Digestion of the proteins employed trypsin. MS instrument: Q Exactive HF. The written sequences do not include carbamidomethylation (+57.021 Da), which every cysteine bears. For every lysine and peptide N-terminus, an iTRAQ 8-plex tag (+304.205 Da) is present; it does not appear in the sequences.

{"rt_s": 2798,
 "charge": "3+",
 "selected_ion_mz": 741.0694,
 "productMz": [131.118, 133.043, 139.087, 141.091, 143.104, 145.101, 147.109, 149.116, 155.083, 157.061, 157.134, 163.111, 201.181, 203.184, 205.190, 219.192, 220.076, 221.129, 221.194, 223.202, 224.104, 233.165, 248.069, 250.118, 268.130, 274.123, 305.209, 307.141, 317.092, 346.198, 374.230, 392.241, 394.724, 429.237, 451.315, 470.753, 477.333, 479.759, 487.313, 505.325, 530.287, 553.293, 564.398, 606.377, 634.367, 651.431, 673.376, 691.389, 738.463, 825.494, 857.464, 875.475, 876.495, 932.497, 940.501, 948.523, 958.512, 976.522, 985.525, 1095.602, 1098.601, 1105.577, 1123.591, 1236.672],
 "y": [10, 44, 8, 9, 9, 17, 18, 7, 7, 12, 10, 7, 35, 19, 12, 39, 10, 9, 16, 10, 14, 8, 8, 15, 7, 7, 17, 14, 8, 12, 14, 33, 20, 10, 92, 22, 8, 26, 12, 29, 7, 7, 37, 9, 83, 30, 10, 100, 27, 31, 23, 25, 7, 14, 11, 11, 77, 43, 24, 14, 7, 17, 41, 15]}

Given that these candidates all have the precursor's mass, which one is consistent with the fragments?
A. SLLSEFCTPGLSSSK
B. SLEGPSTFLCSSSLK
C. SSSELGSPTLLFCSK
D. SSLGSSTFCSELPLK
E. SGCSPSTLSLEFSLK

B: SLEGPSTFLCSSSLK. Series b and y, matched ions: 4 for A, 15 for B, 2 for C, 3 for D and 4 for E.

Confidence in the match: confident
Labelled peaks:
y1 451.315
y2 564.398
y3 651.431
y4 738.463
y5 825.494
y6 985.525
y7 1098.601
b1 392.241
b2 505.325
b3 634.367
b4 691.389
b6 875.475
b7 976.522
b8 1123.591
b9 1236.672
b2-H2O 487.313
b4-H2O 673.376
b6-H2O 857.464
b7-H2O 958.512
b8-H2O 1105.577
a2 477.333
a3 606.377
a7 948.523
internal-GP 155.083
internal-CS-CO 220.076
internal-CS 248.069
internal-LC 274.123
Imm-C(cam) 133.043
cleaved tag 305.209